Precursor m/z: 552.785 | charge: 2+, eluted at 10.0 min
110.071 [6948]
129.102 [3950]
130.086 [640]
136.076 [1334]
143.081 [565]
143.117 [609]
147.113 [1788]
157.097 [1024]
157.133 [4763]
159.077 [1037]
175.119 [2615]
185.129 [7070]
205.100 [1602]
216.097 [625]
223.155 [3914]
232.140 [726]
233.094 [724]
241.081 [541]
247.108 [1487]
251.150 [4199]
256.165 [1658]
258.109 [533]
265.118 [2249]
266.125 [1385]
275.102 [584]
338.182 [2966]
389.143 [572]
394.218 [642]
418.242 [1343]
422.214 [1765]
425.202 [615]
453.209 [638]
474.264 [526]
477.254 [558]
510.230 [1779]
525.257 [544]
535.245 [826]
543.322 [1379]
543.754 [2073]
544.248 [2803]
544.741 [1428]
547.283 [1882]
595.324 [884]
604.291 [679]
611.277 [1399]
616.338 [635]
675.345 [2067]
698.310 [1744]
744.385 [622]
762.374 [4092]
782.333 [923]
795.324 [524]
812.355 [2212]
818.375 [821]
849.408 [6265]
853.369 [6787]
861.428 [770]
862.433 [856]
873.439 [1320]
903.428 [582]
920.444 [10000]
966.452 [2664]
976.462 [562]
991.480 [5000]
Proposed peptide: IAASSQESVGR (confidence 99%)
Mods: none; Chemical formula: C44H77N15O18; Observed mass: 1103.555 Da; Peptide ends: one end was not made by the enzyme; Residues the ladder does not order: S8-V9
Explained peaks: 157.133 -> a2 | 175.119 -> y1 | 185.129 -> b2 | 232.140 -> y2 | 256.165 -> b3 | 418.242 -> y4 | 425.202 -> y8 2+ | 547.283 -> y5 | 675.345 -> y6 | 762.374 -> y7 | 849.408 -> y8 | 873.439 -> b9 | 920.444 -> y9 | 991.480 -> y10

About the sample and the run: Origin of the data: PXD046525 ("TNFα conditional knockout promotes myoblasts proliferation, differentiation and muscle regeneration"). The sample derives from Mus musculus. Experimental condition: material: primary myoblasts; genotype: floxed control (Tnf flox); time: 2 days differentiation; extract: cytoplasmic protein fraction. Digestion was done with trypsin. Instrument: Orbitrap Exploris 480; fragmentation: HCD.